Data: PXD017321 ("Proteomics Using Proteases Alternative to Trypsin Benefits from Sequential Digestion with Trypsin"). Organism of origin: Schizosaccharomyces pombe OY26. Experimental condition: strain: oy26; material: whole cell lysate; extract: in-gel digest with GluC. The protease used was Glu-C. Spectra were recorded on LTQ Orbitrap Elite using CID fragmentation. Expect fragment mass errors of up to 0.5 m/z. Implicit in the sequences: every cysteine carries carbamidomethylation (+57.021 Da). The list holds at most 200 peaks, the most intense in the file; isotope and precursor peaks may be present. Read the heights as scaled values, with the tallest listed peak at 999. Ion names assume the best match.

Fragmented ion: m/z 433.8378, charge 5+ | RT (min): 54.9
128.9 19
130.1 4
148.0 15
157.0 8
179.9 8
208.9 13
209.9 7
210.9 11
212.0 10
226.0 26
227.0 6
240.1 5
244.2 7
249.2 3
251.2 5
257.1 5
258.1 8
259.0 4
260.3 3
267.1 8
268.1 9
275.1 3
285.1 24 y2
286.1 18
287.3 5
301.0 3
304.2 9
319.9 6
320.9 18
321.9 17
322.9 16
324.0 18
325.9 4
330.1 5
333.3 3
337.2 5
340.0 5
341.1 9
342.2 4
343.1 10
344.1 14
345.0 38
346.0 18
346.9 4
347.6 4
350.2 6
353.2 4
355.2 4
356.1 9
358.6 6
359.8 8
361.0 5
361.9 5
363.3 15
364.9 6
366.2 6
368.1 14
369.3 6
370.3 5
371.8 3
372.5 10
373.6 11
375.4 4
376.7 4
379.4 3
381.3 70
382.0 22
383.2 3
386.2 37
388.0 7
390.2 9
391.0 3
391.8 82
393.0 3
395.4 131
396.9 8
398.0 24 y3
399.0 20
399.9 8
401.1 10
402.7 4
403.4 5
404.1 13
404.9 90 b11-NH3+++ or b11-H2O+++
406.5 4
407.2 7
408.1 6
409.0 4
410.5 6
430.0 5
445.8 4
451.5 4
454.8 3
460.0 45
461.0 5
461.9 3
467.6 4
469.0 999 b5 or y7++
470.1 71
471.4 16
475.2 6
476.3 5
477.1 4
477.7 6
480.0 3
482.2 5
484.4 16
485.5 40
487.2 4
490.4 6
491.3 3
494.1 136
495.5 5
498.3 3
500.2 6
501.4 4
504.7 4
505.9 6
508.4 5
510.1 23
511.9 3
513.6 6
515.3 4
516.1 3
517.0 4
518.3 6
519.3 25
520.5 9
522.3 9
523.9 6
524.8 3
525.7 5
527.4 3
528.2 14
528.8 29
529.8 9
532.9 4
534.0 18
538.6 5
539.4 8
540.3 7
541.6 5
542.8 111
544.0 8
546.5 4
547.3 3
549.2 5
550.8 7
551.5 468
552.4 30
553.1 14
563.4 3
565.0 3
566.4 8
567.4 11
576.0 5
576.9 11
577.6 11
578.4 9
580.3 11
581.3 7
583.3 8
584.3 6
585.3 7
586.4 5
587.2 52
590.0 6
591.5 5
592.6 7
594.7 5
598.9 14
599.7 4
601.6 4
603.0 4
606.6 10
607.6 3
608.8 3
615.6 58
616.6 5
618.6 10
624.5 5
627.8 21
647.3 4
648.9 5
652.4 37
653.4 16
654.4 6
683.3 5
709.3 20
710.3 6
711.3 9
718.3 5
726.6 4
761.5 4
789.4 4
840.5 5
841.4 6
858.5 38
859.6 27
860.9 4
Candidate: GADKPNKKKFDPRVWIHE
Assignment confidence: 99%
Theoretical neutral mass: 2164.1542 Da | Mass error: -0.7 ppm | Bonds covered: 2 of 17 | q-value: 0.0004 | Source protein: Fructose-bisphosphate aldolase (fba1, P36580) | Location: 319-336 | Observed mass: 2164.153 Da